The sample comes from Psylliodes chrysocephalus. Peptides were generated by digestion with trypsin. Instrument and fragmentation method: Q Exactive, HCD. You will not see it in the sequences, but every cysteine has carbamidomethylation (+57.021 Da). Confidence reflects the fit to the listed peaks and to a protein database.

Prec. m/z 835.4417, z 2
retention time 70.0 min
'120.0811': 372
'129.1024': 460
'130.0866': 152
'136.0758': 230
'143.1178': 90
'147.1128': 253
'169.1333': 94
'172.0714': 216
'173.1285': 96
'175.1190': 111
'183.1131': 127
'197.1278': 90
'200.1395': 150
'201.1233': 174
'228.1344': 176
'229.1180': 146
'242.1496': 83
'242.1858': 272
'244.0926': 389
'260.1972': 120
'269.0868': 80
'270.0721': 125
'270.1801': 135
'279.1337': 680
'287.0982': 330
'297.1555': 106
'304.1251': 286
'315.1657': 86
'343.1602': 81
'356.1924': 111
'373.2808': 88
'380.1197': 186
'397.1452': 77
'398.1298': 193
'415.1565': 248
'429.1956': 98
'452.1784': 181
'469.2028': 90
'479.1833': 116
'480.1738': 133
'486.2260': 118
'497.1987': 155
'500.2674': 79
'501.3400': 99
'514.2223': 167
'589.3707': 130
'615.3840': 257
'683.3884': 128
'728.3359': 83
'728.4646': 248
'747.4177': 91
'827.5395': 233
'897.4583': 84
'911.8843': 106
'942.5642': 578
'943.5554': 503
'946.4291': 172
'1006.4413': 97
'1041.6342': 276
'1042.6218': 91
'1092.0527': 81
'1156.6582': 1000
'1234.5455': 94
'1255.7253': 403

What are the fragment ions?
147.1128 -> y1 +K; 260.1972 -> y2 +I; 373.2808 -> y3 +L; 501.3400 -> y4 +Q; 615.3840 -> y5 +N; 728.4646 -> y6 +L; 827.5395 -> y7 +V; 942.5642 -> y8 +D; 1041.6342 -> y9 +V; 1156.6582 -> y10 +D; 1255.7253 -> y11 +V; 172.0714 -> b2 +GN; 287.0982 -> b3 +D; 415.1565 -> b4 +Q; 514.2223 -> b5 +V; 129.1024 -> y1-H2O; 130.0866 -> y1-NH3; 242.1858 -> y2-H2O; 683.3884 -> y12-H2O++; 269.0868 -> b3-H2O; 270.0721 -> b3-NH3; 397.1452 -> b4-H2O; 398.1298 -> b4-NH3; 497.1987 -> b5-NH3; 200.1395 -> internal-QV-CO; 228.1344 -> internal-QV; 242.1496 -> internal-QL; 244.0926 -> internal-DQ; 343.1602 -> internal-DQV; 356.1924 -> internal-LNQ; 429.1956 -> internal-VDVD

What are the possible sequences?
GNDQVDVDVLNQLIK (99%)

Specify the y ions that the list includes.
y1, y2, y3, y4, y5, y6, y7, y8, y9, y10 and y11.

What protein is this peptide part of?
Vacuolar protein sorting-associated protein 35 (PSYICH_LOCUS8854, A0A9P0GF31), residues 740 to 754.